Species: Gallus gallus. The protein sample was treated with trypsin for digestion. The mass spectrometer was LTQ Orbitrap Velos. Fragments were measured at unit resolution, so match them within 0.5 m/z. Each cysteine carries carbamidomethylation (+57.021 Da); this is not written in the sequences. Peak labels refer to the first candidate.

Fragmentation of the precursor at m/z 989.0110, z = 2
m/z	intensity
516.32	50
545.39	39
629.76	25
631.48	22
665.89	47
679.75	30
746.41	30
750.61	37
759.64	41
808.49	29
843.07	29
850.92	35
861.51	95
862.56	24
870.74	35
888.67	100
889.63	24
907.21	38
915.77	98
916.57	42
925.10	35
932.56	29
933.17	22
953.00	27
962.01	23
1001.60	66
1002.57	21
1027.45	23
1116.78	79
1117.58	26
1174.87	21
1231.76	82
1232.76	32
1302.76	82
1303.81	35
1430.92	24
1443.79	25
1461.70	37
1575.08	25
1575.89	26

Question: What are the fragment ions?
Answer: 516.32 y4; 629.76 y5; 888.67 y8; 1001.60 y9; 1116.78 y10; 1231.76 y11; 1302.76 y12; 1430.92 y13; 759.64 y14²⁺; 932.56 y18²⁺; 746.41 b8; 861.51 b9; 545.39 b11²⁺; 1461.70 b15; 1443.79 b15-H2O; 862.56 b9 M+1; 889.63 y8 M+1; 1002.57 y9 M+1; 1232.76 y11 M+1; 1303.81 y12 M+1

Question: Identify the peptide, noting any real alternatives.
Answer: [+42.0106]-ASGSDSKADDLSTAILKQK, very high

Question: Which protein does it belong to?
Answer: Transitional endoplasmic reticulum ATPase (LOC430766, A0A1D5NTY5), residues 2 to 20.

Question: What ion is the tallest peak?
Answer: m/z 888.67: y8, the last 8 residues (STAILKQK), charge 1+.

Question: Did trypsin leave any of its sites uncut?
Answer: The number of missed sites is 2: after K7 and K17.

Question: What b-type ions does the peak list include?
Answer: b8, b9, b11 and b15.